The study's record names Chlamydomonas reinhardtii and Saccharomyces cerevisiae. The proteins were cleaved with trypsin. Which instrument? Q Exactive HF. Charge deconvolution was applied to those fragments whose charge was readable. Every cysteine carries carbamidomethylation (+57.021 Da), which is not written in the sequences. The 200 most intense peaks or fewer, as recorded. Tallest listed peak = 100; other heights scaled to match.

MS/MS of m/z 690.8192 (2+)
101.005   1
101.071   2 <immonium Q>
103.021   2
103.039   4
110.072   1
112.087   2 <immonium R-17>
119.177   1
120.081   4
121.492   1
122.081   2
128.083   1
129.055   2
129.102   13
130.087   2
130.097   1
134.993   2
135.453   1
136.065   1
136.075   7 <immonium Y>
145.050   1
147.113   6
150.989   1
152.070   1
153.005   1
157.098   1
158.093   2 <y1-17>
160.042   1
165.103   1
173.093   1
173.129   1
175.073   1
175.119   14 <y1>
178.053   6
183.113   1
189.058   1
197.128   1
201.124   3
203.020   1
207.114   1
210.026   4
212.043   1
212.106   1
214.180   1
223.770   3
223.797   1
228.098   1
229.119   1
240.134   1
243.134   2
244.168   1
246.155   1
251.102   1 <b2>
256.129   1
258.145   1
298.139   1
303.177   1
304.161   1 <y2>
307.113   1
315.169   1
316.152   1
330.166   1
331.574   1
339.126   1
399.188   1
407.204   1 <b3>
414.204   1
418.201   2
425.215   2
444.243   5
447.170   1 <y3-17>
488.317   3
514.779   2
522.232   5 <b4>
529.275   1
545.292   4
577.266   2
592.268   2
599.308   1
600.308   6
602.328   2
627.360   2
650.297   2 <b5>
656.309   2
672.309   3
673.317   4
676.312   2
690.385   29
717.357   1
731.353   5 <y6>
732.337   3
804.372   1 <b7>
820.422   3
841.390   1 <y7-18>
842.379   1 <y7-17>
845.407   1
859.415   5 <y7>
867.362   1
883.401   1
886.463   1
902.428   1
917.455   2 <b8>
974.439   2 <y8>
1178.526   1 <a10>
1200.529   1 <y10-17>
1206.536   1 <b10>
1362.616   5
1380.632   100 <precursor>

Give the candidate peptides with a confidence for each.
YSRDQPGLCER
Confidence in the match: 99%

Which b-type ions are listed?
b2, b3, b4, b5, b7, b8 and b10.

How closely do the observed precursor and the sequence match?
Theoretical m/z 690.8199; mass error -1.0 ppm.

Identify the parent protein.
Lysine--tRNA ligase, cytoplasmic (KRS1, P15180, Saccharomyces cerevisiae), residues 478 to 488.

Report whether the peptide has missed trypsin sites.
1: after R3.